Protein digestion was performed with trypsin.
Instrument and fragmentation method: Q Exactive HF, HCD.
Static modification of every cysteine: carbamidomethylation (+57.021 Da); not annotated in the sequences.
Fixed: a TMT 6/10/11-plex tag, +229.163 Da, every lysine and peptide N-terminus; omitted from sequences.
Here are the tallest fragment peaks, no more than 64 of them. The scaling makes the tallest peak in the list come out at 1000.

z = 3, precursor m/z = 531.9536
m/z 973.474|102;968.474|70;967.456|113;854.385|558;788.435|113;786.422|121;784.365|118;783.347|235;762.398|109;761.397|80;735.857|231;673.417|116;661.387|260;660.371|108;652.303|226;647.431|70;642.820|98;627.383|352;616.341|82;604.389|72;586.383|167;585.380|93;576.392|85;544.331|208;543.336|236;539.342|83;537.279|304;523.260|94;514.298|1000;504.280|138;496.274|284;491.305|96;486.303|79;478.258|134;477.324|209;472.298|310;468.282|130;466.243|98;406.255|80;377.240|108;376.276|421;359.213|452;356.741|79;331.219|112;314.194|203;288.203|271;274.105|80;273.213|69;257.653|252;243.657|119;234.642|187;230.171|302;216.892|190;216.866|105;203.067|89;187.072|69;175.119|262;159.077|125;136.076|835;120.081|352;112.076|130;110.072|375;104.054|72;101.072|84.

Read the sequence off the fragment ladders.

The precursor ion (m/z 531.9536, charge 3+) has a neutral mass of 1592.839 Da.

Starting from water plus a proton (19.018), the y series reads from the C-terminus:
y1 175.119: +156.101 = R
y3 466.243: +291.124 = a gap that could be Q + Y
y4 537.279: +71.036 = A
y5 652.303: +115.024 = D
y6 783.347: +131.044 = M
y7 854.385: +71.038 = A
From the final y ion to the whole peptide (MH+): 739.46 = an unassigned stretch

b ions in order from the N-terminus, measured from a proton (1.007):
b1 377.240: +376.233 = F with the terminal +229.16
b2 514.298: +137.058 = H
b3 627.383: +113.085 = L/I

Between the cleavages of b 627.383 and y 854.385, by the precursor mass: 113.09 = L/I

Result: FHLLAMDA{291.124}R, incomplete where a mass is shown. Each L may be isoleucine.

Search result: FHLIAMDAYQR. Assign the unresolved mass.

Gap 291.124 -> YQ (291.122)
Calculated mass 1592.834 Da; observed 1592.839 Da.

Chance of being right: 0.99
Marked peaks:
imm(Q)	101.072
imm(M)	104.054
imm(H)	110.072
imm(F)	120.081
imm(Y)	136.076
internal-DA-CO	159.077
y1	175.119
internal-DA	187.072
cleaved tag	230.171
b2 2+	257.653
b3 2+	314.194
b1	377.240
b5 2+	406.255
y3	466.243
a2	486.303
b2	514.298
y4	537.279
b3	627.383
y5	652.303
y6	783.347
y7	854.385